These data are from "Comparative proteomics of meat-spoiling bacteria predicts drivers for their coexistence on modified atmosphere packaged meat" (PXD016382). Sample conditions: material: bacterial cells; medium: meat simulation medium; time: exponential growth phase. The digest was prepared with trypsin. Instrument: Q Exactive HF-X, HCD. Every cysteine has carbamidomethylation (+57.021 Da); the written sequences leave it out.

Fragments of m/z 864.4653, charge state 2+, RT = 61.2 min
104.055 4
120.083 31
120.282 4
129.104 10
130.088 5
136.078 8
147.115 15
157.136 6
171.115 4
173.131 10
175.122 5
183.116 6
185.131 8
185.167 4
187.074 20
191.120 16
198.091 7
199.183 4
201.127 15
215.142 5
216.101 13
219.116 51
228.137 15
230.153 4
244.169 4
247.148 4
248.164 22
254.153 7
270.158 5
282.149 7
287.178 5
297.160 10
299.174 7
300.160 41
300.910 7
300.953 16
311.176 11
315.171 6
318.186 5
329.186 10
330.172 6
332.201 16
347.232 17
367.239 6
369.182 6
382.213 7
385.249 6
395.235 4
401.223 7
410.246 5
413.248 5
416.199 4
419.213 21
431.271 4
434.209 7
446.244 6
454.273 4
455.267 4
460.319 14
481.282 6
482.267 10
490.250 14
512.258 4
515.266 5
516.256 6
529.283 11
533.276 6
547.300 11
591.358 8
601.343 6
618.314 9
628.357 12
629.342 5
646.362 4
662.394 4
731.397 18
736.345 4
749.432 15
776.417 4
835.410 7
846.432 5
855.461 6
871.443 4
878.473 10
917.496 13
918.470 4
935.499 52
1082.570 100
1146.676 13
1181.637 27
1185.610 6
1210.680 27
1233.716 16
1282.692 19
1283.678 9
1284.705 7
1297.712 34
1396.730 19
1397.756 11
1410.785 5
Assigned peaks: y1 147.115, y2 248.164, y3 347.232, y4 460.319, y5 591.358, y6 662.394, y7 749.432, y8 878.473, y9 935.499, y10 1082.570, y11 1181.637, y12 1282.692, y13 1396.730, b2 219.116, b3 332.201, b4 446.244, b5 547.300, b6 646.362, y1-H2O 129.104, y1-NH3 130.088, y2-H2O 230.153, y9-H2O 917.496, y9-NH3 918.470, y10-NH3^2 533.276, b5-H2O 529.283, b6-H2O 628.357, b6-NH3 629.342, b7-NH3 776.417, a2 191.120, parent-H2O^2 855.461, internal AI-CO 157.136, internal TV-CO 173.131, internal TV-H2O 183.116, internal AI 185.131, internal GE 187.074, internal NT-H2O 198.091, internal TV 201.127, internal NT 216.101, internal IN 228.137, internal VF 247.148, internal NTV-H2O 297.160, internal AIN 299.174, internal INT-H2O 311.176, internal NTV 315.171, internal INT 329.186, immonium M 104.055, immonium F 120.083
Peptide call: FAINTVFGESAMLVTK
Confidence: 99%
Modified residues: none | Molecular formula: C79H126N18O23S | Calculated mass: 1726.8964 Da | Matched intensity: 60% | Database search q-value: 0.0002 | Order not shown by the fragments: F1-A2